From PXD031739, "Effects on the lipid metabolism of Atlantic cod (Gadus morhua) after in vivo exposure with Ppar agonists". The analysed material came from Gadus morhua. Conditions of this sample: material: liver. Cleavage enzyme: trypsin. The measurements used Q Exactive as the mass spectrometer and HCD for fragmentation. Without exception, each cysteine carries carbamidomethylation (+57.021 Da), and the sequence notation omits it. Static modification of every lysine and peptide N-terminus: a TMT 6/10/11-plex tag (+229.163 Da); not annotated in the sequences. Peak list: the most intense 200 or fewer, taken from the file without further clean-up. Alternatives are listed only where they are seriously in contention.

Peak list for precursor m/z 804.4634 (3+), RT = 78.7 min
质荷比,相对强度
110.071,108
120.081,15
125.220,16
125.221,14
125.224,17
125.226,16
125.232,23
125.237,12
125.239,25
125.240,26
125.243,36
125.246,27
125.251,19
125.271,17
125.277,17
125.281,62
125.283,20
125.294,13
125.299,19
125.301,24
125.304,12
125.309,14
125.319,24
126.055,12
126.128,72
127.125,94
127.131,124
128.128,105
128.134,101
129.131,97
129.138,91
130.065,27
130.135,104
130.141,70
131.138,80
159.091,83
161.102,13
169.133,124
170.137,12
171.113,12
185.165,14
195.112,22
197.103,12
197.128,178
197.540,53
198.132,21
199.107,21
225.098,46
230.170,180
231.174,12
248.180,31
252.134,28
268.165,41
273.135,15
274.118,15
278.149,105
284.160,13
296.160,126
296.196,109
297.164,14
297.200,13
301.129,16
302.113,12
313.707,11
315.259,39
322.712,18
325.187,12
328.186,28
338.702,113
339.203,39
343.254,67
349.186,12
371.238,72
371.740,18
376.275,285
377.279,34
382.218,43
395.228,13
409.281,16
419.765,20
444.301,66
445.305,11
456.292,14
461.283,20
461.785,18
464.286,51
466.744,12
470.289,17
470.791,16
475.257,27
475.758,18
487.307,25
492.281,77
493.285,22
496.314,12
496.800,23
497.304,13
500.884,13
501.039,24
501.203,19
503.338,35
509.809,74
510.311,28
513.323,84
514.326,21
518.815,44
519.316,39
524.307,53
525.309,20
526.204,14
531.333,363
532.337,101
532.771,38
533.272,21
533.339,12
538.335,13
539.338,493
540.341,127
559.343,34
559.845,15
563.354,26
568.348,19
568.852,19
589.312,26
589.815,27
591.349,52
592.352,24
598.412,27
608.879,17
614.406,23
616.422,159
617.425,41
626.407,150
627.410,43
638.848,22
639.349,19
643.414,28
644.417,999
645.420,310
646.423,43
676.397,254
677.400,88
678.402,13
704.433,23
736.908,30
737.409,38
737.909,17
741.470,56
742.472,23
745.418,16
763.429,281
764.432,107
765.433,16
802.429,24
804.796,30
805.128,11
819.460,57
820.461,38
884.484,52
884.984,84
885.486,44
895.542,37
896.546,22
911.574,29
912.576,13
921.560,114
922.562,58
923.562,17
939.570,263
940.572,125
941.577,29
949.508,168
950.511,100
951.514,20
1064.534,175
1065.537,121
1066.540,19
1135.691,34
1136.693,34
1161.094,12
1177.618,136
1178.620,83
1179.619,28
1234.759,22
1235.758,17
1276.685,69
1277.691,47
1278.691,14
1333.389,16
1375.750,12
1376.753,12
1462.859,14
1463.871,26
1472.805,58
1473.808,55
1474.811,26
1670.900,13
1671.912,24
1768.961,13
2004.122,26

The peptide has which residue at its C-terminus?
Lysine (K)

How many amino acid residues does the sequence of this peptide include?
Residues: 17.

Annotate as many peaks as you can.
376.275 y1 +K, 539.338 y2 +Y, 676.397 y3 +H, 338.702 y3²⁺, 763.429 y4 +S, 382.218 y4²⁺, 949.508 y5 +W, 475.257 y5²⁺, 1064.534 y6 +D, 532.771 y6²⁺, 1177.618 y7 +I, 589.312 y7²⁺, 1276.685 y8 +V, 638.848 y8²⁺, 1375.750 y9 +V, 1472.805 y10 +P, 736.908 y10²⁺, 1670.900 y12 +PT, 884.484 y13²⁺ +P, 343.254 b1 +L, 444.301 b2 +T, 531.333 b3 +S, 644.417 b4 +L, 741.470 b5 +P, 939.570 b7 +PT, 1135.691 b9 +PV, 1234.759 b10 +V, 1462.859 b12 +ID, 745.418 y4-H2O, 466.744 y5-NH3²⁺, 513.323 b3-H2O, 626.407 b4-H2O, 921.560 b7-H2O, 315.259 a1, 503.338 a3, 616.422 a4, 911.574 a7, 169.133 internal PV-CO, 171.113 internal PT-CO, 195.112 internal PP, 197.103 internal SH-CO, 197.128 internal PV, 199.107 internal PT, 225.098 internal SH, 273.135 internal HY-CO, 274.118 internal WS, 278.149 internal PPT-H2O, 296.160 internal PPT, 296.196 internal PVV, 301.129 internal HY, 302.113 internal DW, 328.186 internal VID, 395.228 internal SLPP, 409.281 internal PVVI, 492.281 internal PPTPV, 524.307 internal PVVID, 526.204 internal DWSH, 591.349 internal PPTPVV, 110.071 imm(H), 159.091 imm(W), 230.170 cleaved tag, 126.128 reporter ion, 127.125 reporter ion, 127.131 reporter ion, 128.128 reporter ion, 128.134 reporter ion, 129.131 reporter ion, 129.138 reporter ion, 130.135 reporter ion, 130.141 reporter ion, 131.138 reporter ion, 170.137 internal PV-CO+i, 198.132 internal PV+i, 231.174 cleaved tag+i, 297.164 internal PPT+i, 297.200 internal PVV+i, 339.203 y3²⁺+i, 377.279 y1+i, 445.305 b2+i, 475.758 y5²⁺+i, 493.285 internal PPTPV+i, 514.326 b3-H2O+i, 525.309 internal PVVID+i, 532.337 b3+i, 533.272 y6²⁺+i, 533.339 b3+2i, 540.341 y2+i, 589.815 y7²⁺+i, 592.352 internal PPTPVV+i, 617.425 a4+i, 627.410 b4-H2O+i, 639.349 y8²⁺+i, 645.420 b4+i, 646.423 b4+2i, 677.400 y3+i, 678.402 y3+2i, 737.409 y10²⁺+i, 737.909 y10²⁺+2i, 742.472 b5+i, 764.432 y4+i, 765.433 y4+2i, 884.984 y13²⁺+i, 885.486 y13²⁺+2i, 912.576 a7+i, 922.562 b7-H2O+i, 923.562 b7-H2O+2i, 940.572 b7+i, 941.577 b7+2i, 950.511 y5+i, 951.514 y5+2i, 1065.537 y6+i, 1066.540 y6+2i, 1136.693 b9+i, 1178.620 y7+i, 1179.619 y7+2i, 1235.758 b10+i, 1277.691 y8+i, 1278.691 y8+2i, 1376.753 y9+i, 1473.808 y10+i, 1474.811 y10+2i, 1671.912 y12+i

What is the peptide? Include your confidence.
- LTSLPPTPVVIDWSHYK | 99%

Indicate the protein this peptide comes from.
ATP synthase subunit d, mitochondrial (atp5pd, A0A8C4ZKE9), residues 42 to 58.